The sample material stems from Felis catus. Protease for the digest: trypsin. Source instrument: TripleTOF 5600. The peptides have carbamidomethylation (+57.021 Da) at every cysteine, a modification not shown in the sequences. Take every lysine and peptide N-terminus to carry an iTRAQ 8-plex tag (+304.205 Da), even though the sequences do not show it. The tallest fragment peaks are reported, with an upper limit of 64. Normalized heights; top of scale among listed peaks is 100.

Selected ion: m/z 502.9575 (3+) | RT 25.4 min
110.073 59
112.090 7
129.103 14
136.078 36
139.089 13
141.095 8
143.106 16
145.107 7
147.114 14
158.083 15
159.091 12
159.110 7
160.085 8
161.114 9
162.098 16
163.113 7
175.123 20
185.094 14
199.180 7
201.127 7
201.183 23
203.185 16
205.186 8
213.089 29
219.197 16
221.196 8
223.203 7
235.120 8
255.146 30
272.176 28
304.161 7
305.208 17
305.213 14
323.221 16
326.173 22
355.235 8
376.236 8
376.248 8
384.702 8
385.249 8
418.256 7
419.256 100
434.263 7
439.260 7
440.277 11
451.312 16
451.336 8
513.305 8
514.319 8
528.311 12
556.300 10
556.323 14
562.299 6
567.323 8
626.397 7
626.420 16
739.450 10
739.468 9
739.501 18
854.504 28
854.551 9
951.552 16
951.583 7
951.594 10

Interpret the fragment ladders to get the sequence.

The precursor appears at m/z 502.9575 with charge 3+; its neutral mass is 1505.851 Da.

y series, C-terminal residue first, counted from water plus a proton (19.018):
y2 272.176: +253.158 = maybe P + R; order not shown
y3 385.249: +113.073 = L/I
y4 513.305: +128.056 = Q
y5 626.397: +113.092 = L/I
y7 854.504: +228.107 = maybe D + L/I, or E + V, or M + P; order not shown
y8 951.552: +97.048 = P
Step from the final y ion to the whole peptide (MH+): 555.31 = maybe H + N, after taking off the terminal +304.21; order not shown

Take a proton (1.007) as the start and read the b series from the N-terminus:
b1 419.256: +418.249 = N with the terminal +304.21
b2 556.323: +137.067 = H

These singly charged ions give only part of the sequence: NHP[gap 228.107]LQL[gap 253.158]. L is written for L/I.

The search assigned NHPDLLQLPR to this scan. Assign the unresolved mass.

228.107 Da is DL, whose residues add up to 228.111.
253.158 Da is PR, whose residues add up to 253.154.
The peptide's calculated mass is 1505.862 Da.

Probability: 0.99
Interpreted peaks: 272.176: y2 | 385.249: y3 | 513.305: y4 | 626.397: y5 | 854.504: y7 | 951.552: y8 | 419.256: b1 | 556.323: b2 | 384.702: b4^2 | 255.146: y2-NH3 | 528.311: a2 | 326.173: int(PDL) | 355.235: int(LLQ) | 110.073: imm(H) | 305.213: whole tag